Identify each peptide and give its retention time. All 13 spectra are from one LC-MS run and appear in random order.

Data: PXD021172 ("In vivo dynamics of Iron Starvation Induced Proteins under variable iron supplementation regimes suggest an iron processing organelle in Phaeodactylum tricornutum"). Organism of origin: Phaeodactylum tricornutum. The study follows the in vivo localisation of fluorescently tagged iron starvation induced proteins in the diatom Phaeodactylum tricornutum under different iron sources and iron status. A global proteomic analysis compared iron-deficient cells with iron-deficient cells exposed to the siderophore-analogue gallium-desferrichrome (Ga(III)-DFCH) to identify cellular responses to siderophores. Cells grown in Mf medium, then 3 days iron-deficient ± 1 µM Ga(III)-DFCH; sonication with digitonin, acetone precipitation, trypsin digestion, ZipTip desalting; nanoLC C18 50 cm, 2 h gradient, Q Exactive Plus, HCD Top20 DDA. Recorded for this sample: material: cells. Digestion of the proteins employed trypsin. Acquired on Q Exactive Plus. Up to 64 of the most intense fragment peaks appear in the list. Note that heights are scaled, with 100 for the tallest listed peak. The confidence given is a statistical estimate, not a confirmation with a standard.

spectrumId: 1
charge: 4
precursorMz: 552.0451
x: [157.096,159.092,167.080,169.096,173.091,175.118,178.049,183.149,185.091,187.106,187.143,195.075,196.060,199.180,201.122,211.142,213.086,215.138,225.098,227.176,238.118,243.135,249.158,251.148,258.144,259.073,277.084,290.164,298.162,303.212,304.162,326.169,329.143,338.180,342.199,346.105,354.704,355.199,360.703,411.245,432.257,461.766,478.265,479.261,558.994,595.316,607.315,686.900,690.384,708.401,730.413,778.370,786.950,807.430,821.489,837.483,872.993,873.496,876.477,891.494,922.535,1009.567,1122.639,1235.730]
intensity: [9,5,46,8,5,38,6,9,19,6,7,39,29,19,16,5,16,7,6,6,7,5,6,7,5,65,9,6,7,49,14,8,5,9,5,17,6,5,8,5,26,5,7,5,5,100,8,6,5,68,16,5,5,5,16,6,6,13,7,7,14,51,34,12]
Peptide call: EM(ox)SPATLSHLLSTLLYEKR
Probability correct: 99%
Peak identities: 157.096 int. SP-CO, 167.080 int. SP-H2O, 169.096 int. PA, 173.091 int. AT, 175.118 y1, 185.091 int. SP, 187.143 int. TL-CO, 199.180 int. LL-CO, 201.122 int. LS, 213.086 b2-CH4SO, 215.138 int. TL, 225.098 int. SH, 227.176 int. LL, 251.148 int. HL, 258.144 int. EK, 259.073 b2-H2O, 277.084 b2, 298.162 y4^2+, 303.212 y2, 338.180 int. LSH, 346.105 b3-H2O, 354.704 y5^2+, 411.245 y6^2+, 432.257 y3, 461.766 y7^2+, 595.316 y4, 607.315 int. PATLSH, 686.900 y11^2+, 690.384 y5-H2O, 708.401 y5, 730.413 y12^2+, 786.950 y13^2+, 821.489 y6, 837.483 y14^2+, 872.993 y15^2+, 922.535 y7, 1009.567 y8, 1122.639 y9, 1235.730 y10
Retention time: 66.5 min

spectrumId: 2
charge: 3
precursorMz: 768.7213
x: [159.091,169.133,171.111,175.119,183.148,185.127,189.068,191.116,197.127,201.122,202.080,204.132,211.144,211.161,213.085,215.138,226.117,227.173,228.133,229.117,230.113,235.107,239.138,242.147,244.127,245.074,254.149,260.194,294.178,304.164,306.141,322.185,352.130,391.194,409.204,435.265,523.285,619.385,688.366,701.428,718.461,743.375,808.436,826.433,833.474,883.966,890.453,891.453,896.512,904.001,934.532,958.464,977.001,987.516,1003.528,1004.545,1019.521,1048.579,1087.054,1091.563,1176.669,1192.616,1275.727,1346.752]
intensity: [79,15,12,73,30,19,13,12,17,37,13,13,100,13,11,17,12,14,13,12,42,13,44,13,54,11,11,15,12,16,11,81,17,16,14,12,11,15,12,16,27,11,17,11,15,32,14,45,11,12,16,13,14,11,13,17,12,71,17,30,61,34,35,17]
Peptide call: MGYWDAAYAVKNTDVLALFR
Probability correct: 99%
Peak identities: 159.091 imm(W), 171.111 int. AV, 175.119 y1, 185.127 int. LA, 189.068 b2, 235.107 int. AY, 306.141 int. AAY, 322.185 y2, 352.130 b3, 435.265 y3, 619.385 y5, 701.428 y6-NH3, 718.461 y6, 833.474 y7, 883.966 y16^2+, 934.532 y8, 977.001 y17^2+, 1048.579 y9, 1087.054 y19^2+, 1176.669 y10, 1275.727 y11, 1346.752 y12
Retention time: 78.9 min

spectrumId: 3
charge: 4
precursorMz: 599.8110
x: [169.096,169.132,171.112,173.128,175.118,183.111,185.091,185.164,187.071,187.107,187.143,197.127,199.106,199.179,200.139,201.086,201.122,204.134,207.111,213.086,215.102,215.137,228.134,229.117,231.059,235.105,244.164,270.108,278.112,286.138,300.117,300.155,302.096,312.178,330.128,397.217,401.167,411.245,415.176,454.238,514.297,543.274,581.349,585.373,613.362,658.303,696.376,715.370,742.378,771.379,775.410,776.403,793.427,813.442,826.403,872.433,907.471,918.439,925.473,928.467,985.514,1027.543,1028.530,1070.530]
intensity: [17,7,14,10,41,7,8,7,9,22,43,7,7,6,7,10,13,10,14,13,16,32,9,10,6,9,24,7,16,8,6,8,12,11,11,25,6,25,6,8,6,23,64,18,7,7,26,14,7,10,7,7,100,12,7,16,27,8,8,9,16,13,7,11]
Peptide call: VDDALKTNLGVEAYNPDGIVHR
Probability correct: 99%
Peak identities: 171.112 int. LG, 175.118 y1, 185.091 int. PD-CO, 187.071 int. DA, 187.107 a2, 200.139 int. NL-CO, 201.086 int. EA, 201.122 int. VE-CO, 207.111 int. AY-CO, 213.086 int. PD, 215.102 b2, 228.134 int. NL, 229.117 int. VE, 231.059 int. DD, 235.105 int. AY, 270.108 int. PDG, 278.112 int. YN, 286.138 int. GVE, 300.155 int. DAL, 302.096 int. DDA, 312.178 y2, 330.128 b3, 397.217 y7^2+, 401.167 b4, 411.245 y3, 454.238 y8^2+, 581.349 y5, 696.376 y6, 776.403 y7-NH3, 793.427 y7, 907.471 y8, 1027.543 b10, 1070.530 y9
Probable second peptide in the scan: TLLTLDPSDPK/2 at m/z 600.33, with 215.137 b2, 244.164 y2, 543.274 y5, 658.303 y6, 872.433 y8, 985.514 y9
Retention time: 46.3 min

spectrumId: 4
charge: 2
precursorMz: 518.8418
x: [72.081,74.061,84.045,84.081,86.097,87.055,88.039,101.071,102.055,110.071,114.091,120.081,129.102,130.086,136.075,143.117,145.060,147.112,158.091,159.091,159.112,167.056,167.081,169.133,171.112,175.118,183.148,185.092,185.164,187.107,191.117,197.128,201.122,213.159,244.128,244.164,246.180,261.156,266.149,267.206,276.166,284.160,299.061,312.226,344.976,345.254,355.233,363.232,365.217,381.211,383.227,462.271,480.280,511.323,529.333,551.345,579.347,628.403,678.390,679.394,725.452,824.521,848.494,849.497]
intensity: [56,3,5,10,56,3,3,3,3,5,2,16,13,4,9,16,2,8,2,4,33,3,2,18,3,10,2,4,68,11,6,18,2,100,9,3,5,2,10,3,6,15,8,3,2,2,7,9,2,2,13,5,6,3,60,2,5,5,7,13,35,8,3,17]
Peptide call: VLVPVPSVVK
Probability correct: 99%
Peak identities: 72.081 imm(V), 84.081 imm(K-NH3), 86.097 imm(L/I), 129.102 y1-H2O, 130.086 y1-NH3, 147.112 y1, 159.112 int. SV-CO, 167.081 int. PS-H2O, 169.133 int. VP-CO, 185.092 int. PS, 185.164 a2, 187.107 int. SV, 197.128 int. VP, 213.159 b2, 246.180 y2, 266.149 int. VPS-H2O, 284.160 int. VPS, 312.226 b3, 363.232 y7^2+, 381.211 int. PVPS, 383.227 int. VPSV, 480.280 int. PVPSV, 511.323 y5-H2O, 529.333 y5, 579.347 int. PVPSVV, 628.403 y6, 725.452 y7, 824.521 y8
Retention time: 48.1 min

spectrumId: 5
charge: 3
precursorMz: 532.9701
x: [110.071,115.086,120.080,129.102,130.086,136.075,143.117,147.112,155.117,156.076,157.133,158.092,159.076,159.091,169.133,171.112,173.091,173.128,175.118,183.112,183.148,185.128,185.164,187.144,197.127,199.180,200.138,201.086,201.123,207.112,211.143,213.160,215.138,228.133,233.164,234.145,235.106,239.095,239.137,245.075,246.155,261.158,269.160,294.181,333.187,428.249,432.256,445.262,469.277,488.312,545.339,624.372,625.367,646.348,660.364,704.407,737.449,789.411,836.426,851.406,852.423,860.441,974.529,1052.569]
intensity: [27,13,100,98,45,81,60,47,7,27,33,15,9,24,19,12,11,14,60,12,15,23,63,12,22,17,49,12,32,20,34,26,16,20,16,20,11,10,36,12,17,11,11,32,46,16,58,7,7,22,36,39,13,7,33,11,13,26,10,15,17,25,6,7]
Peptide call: AKLDPVLAEDLVSAR
Probability correct: 99%
Peak identities: 158.092 y1-NH3, 175.118 y1, 183.112 b2-NH3, 200.138 b2, 246.155 y2, 333.187 y3, 428.249 b4, 432.256 y4, 545.339 y5, 624.372 b6, 660.364 y6, 737.449 b7, 789.411 y7, 860.441 y8, 1052.569 b10
Retention time: 50.1 min

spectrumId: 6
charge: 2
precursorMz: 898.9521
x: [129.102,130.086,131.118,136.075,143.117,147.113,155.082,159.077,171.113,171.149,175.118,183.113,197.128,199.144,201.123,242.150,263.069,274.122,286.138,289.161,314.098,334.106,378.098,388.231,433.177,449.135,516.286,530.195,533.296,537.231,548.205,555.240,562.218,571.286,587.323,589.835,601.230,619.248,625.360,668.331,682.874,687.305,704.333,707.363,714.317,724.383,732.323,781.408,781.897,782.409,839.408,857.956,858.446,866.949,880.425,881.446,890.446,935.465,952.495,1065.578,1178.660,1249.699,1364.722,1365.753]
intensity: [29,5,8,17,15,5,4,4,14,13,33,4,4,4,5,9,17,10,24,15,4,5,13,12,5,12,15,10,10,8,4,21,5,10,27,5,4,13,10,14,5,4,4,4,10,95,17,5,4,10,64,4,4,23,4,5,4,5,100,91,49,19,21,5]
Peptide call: GLDM(ox)DALIIDHAQVNR
Probability correct: 99%
Peak identities: 143.117 a2, 171.113 b2, 175.118 y1, 263.069 int. DM(ox), 286.138 b3, 289.161 y2, 334.106 int. M(ox)DA, 378.098 int. DM(ox)D, 388.231 y3, 433.177 b4, 449.135 int. DM(ox)DA, 516.286 y4, 530.195 b5-H2O, 533.296 y9^2+, 548.205 b5, 555.240 b6-CH4SO, 587.323 y5, 589.835 y10^2+, 601.230 b6-H2O, 619.248 b6, 625.360 y11^2+, 682.874 y12^2+, 707.363 y6-NH3, 714.317 b7-H2O, 724.383 y6, 732.323 b7, 781.408 b8-CH4SO, 839.408 y7, 866.949 precursor-CH4SO^2+, 890.446 precursor-NH3^2+, 935.465 y8-NH3, 952.495 y8, 1065.578 y9, 1178.660 y10, 1249.699 y11, 1364.722 y12
Retention time: 43.8 min

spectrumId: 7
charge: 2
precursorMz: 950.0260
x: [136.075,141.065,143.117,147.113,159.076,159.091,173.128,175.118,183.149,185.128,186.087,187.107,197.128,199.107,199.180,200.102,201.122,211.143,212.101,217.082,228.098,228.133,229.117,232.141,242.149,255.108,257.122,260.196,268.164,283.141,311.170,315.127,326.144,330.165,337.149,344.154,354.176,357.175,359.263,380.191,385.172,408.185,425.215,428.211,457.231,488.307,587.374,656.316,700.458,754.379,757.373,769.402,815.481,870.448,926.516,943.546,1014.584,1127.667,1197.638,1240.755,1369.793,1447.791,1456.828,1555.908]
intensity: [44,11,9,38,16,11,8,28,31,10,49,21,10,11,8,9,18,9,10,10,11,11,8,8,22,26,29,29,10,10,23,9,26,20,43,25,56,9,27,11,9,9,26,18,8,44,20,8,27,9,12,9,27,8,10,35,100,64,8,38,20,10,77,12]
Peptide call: GGAASVSELLAQDLVEVLK
Probability correct: 99%
Peak identities: 141.065 int. AS-H2O, 147.113 y1, 159.076 int. AS, 185.128 int. LA, 186.087 b3, 187.107 int. SV, 200.102 int. AQ, 201.122 int. DL-CO, 217.082 int. SE, 229.117 int. DL, 257.122 b4, 260.196 y2, 315.127 int. AQD, 326.144 b5-H2O, 330.165 int. SEL, 344.154 b5, 357.175 int. QDL, 359.263 y3, 425.215 b6-H2O, 428.211 int. LAQD, 457.231 int. DLVE, 488.307 y4, 587.374 y5, 700.458 y6, 754.379 b9-H2O, 815.481 y7, 926.516 y8-NH3, 943.546 y8, 1014.584 y9, 1127.667 y10, 1240.755 y11, 1369.793 y12, 1456.828 y13, 1555.908 y14
Retention time: 90.6 min

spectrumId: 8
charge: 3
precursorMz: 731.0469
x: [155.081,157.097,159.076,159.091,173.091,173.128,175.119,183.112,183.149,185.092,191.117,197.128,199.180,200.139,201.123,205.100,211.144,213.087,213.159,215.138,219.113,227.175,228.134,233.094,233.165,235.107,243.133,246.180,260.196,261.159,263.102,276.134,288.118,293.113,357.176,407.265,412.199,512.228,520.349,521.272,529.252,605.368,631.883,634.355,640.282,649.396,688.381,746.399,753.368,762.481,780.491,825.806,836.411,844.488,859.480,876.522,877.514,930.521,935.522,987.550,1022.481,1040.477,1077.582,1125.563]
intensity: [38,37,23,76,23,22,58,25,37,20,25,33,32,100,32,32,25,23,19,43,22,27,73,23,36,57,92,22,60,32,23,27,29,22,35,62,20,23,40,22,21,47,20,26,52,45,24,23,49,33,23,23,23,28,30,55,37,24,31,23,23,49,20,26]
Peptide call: NIM(ox)HQITADFQNLEIFLK
Probability correct: 99%
Peak identities: 200.139 a2, 228.134 b2, 260.196 y2, 288.118 int. TAD, 357.176 int. NLE, 407.265 y3, 512.228 b4, 520.349 y4, 640.282 b5, 649.396 y5, 753.368 b6, 762.481 y6, 836.411 b7-H2O, 859.480 y7-NH3, 876.522 y7, 987.550 y8-NH3, 1022.481 b9-H2O, 1040.477 b9
Retention time: 73.3 min

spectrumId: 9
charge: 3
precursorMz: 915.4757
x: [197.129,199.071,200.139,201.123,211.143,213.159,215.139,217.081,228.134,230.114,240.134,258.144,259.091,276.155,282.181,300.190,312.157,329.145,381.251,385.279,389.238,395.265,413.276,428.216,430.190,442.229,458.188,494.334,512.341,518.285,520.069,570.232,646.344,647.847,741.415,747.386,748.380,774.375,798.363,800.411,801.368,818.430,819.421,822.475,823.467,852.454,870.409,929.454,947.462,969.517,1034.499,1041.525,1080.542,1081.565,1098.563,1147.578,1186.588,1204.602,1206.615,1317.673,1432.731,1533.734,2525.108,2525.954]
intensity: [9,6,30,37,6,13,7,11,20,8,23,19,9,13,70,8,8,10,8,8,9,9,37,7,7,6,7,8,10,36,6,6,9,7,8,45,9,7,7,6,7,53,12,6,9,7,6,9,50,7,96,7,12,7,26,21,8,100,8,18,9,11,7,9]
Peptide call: VTVLVNDVEELTDIGLSEATQELEK
Probability correct: 99%
Peak identities: 197.129 int. LT-H2O, 199.071 int. TD-H2O, 201.123 b2, 213.159 int. VL, 215.139 int. LT, 217.081 int. TD, 230.114 int. TQ, 258.144 y2-H2O, 259.091 int. EE, 276.155 y2, 282.181 b3-H2O, 300.190 b3, 329.145 int. VND, 385.279 a4, 389.238 y3, 395.265 b4-H2O, 413.276 b4, 428.216 int. VNDV, 430.190 int. EATQ, 442.229 int. LVND, 458.188 int. NDVE, 494.334 b5-H2O, 512.341 b5, 518.285 y4, 646.344 y5, 741.415 b7, 747.386 y6, 800.411 y7-H2O, 818.430 y7, 822.475 b8-H2O, 823.467 b8-NH3, 929.454 y8-H2O, 947.462 y8, 969.517 b9, 1034.499 y9, 1080.542 b10-H2O, 1098.563 b10, 1147.578 y10, 1186.588 y11-H2O, 1204.602 y11, 1317.673 y12, 1432.731 y13, 1533.734 y14
Retention time: 97.0 min

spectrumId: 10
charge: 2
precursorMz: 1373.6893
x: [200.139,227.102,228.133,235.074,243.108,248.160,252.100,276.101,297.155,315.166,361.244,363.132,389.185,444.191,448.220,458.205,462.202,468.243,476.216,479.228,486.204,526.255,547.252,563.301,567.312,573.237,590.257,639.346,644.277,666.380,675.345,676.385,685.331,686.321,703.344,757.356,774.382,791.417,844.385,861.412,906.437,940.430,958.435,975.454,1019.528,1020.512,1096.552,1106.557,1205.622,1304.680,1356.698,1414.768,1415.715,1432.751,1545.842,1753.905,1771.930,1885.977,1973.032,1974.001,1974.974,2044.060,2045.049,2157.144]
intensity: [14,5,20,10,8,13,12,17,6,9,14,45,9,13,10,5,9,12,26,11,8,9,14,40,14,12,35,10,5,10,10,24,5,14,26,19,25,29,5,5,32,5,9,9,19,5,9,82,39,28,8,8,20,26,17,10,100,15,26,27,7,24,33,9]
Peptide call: NISM(ox)QIASNPEIQVVSLDDISDLTK
Probability correct: 99%
Peak identities: 200.139 a2, 227.102 int. PE, 228.133 b2, 235.074 int. SM(ox), 248.160 y2, 276.101 int. M(ox)Q, 297.155 b3-H2O, 315.166 b3, 361.244 y3, 363.132 int. SM(ox)Q, 389.185 int. M(ox)QI, 444.191 b4-H2O, 462.202 b4, 468.243 int. PEIQ, 476.216 int. ISM(ox)Q, 563.301 y5, 567.312 int. PEIQV, 573.237 b5-NH3, 590.257 b5, 639.346 b6-CH4SO, 666.380 int. PEIQVV, 675.345 a6, 676.385 y6, 685.331 b6-H2O, 686.321 b6-NH3, 703.344 b6, 757.356 b7-NH3, 774.382 b7, 791.417 y7, 844.385 b8-NH3, 861.412 b8, 906.437 y8, 958.435 b9-NH3, 975.454 b9, 1019.528 y9, 1106.557 y10, 1205.622 y11, 1304.680 y12, 1415.715 y13-NH3, 1432.751 y13, 1545.842 y14, 1753.905 y16-H2O, 1771.930 y16, 1885.977 y17, 2044.060 y19, 2045.049 y19 isotope, 2157.144 y20
Retention time: 74.4 min

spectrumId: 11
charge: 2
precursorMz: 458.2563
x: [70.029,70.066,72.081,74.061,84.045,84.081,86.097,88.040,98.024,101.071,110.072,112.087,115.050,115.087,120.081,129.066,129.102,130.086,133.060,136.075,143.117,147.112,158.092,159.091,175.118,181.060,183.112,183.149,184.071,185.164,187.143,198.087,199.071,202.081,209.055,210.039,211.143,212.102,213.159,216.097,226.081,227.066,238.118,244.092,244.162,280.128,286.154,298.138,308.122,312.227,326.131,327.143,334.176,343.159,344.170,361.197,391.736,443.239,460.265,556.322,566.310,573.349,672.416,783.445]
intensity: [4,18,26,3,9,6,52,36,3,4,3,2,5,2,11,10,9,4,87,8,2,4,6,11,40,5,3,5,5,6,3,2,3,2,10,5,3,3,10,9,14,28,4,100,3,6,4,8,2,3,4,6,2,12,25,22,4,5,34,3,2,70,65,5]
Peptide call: DQVLVWR
Probability correct: 99%
Peak identities: 72.081 imm(V), 84.045 imm(Q-NH3), 86.097 imm(L/I), 88.040 a1, 101.071 imm(Q), 112.087 imm(R-NH3), 158.092 y1-NH3, 159.091 imm(W), 175.118 y1, 185.164 int. VL-CO, 213.159 int. VL, 216.097 a2, 226.081 b2-H2O, 227.066 b2-NH3, 244.092 b2, 286.154 int. VW, 312.227 int. VLV, 326.131 b3-NH3, 343.159 b3, 344.170 y2-NH3, 361.197 y2, 443.239 y3-NH3, 460.265 y3, 556.322 y4-NH3, 573.349 y4, 672.416 y5, 783.445 y6-NH3
Retention time: 46.2 min

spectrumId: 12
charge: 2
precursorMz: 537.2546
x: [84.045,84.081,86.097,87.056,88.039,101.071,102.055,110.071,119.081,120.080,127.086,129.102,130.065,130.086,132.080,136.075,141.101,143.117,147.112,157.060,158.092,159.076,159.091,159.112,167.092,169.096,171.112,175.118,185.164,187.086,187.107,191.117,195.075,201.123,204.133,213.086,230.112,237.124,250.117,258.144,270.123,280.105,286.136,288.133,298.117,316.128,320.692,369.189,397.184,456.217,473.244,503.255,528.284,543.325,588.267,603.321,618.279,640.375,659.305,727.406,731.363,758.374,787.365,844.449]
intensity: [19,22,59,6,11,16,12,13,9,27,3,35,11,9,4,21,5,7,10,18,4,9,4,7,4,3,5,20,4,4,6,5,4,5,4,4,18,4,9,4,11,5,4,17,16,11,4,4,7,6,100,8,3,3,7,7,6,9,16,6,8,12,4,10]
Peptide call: EWVADPSNR
Probability correct: 99%
Peak identities: 84.045 imm(E-H2O), 87.056 imm(N), 88.039 imm(D), 102.055 a1, 158.092 y1-NH3, 159.091 imm(W), 175.118 y1, 237.124 y4^2+, 286.136 int. VAD, 288.133 a2, 298.117 b2-H2O, 316.128 b2, 397.184 b3-H2O, 456.217 y4-NH3, 473.244 y4, 588.267 y5, 659.305 y6, 758.374 y7
Retention time: 27.1 min

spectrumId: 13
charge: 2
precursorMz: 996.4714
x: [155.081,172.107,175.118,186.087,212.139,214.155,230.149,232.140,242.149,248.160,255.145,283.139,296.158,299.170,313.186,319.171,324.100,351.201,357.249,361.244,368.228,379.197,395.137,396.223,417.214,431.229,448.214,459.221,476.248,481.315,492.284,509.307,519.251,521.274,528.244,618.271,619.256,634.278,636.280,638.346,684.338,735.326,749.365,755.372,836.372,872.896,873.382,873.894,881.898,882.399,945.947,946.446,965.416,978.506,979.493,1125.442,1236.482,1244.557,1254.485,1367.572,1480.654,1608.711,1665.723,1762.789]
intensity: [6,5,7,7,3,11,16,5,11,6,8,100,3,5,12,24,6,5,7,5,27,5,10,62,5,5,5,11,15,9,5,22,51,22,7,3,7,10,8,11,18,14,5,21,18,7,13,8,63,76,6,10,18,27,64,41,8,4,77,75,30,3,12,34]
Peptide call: TKPGQIIEC(cam)ETTDAESGR
Probability correct: 99%
Peak identities: 155.081 int. PG, 175.118 y1, 186.087 int. GQ, 212.139 b2-H2O, 214.155 int. QI-CO, 230.149 b2, 232.140 y2, 242.149 int. QI, 283.139 int. PGQ, 299.170 int. GQI, 319.171 y3, 396.223 int. PGQI, 448.214 y4, 509.307 int. PGQII, 519.251 y5, 634.278 y6, 638.346 int. PGQIIE, 735.326 y7, 836.372 y8, 872.896 y16-H2O^2+, 873.382 y16-NH3^2+, 881.898 y16^2+, 882.399 y16^2+ isotope, 945.947 y17^2+, 946.446 y17^2+ isotope, 965.416 y9, 1125.442 y10, 1236.482 y11-H2O, 1254.485 y11, 1367.572 y12, 1480.654 y13, 1608.711 y14, 1665.723 y15, 1762.789 y16
Retention time: 27.9 min